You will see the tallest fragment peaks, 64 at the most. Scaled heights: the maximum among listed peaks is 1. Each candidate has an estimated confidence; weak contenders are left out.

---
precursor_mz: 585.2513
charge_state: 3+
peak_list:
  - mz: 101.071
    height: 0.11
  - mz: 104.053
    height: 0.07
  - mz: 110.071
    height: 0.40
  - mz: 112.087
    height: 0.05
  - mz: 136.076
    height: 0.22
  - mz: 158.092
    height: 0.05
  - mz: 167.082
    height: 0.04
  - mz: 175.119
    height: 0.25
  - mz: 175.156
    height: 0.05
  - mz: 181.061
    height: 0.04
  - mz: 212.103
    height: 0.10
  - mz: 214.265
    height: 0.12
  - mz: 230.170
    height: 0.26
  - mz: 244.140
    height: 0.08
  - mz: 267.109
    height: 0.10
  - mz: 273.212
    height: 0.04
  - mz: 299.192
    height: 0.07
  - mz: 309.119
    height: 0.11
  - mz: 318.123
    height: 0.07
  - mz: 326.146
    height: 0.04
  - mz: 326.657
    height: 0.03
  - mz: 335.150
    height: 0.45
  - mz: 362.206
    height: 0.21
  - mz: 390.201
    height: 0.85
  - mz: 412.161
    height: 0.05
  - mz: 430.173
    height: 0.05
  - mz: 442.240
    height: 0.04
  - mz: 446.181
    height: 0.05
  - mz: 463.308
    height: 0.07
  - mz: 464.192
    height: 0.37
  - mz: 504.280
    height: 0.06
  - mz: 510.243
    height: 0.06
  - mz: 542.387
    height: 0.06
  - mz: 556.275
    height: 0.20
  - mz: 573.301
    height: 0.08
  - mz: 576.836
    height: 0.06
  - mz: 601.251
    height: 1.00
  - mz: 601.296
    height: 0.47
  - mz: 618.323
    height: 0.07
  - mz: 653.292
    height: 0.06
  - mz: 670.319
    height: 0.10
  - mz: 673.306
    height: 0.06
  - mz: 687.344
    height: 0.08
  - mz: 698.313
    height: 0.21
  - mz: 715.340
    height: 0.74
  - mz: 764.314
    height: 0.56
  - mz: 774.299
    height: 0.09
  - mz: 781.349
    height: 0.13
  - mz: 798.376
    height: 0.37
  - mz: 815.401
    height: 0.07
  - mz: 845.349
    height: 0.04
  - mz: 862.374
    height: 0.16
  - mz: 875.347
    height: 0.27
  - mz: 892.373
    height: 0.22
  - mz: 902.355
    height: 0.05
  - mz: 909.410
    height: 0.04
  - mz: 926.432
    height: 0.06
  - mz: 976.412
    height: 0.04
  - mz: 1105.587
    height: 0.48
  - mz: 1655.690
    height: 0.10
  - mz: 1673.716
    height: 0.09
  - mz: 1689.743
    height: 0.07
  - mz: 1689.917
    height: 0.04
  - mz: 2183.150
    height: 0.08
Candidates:
1. (+229.16)-C(+57.02)PNNM(+15.99)QYHEC(+57.02)R - 99%
Modified residues: a TMT 6/10/11-plex tag on the N-terminus, carbamidomethylation on C1, oxidation on M5 and carbamidomethylation on C10
Monoisotopic mass: 1752.7333 Da
Matched intensity: 75%
Cleavages seen: 9 of 10
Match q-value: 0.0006
Protein's organism: Homo sapiens
Precursor neutral mass: 1752.732 Da
Peak annotations:
101.071  immonium Q
104.053  immonium M
110.071  immonium H
112.087  immonium R-NH3
136.076  immonium Y
158.092  y1-NH3
175.119  y1
212.103  internal-PN
230.170  cleaved tag
267.109  internal-HE
318.123  y2-NH3
326.146  internal-PNN
335.150  y2
362.206  a1
390.201  b1
412.161  internal-YHE-H2O
430.173  internal-YHE
446.181  y3-H2O
464.192  y3
573.301  a3
601.251  y4
601.296  b3
687.344  a4
698.313  b4-NH3
715.340  b4
764.314  y5
798.376  b5-CH4SO
845.349  b5-NH3
862.374  b5
875.347  y6-NH3
892.373  y6
926.432  b6-CH4SO

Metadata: Sample: Homo sapiens. Sample details: material: esophageal biopsy; multiplexed: Barrett's esophagus, paired adjacent normal and non-Barrett's control biopsies. Proteolytic enzyme: trypsin. Instrument = Q Exactive HF-X. The software merged each recognised isotope cluster into one peak at charge 1.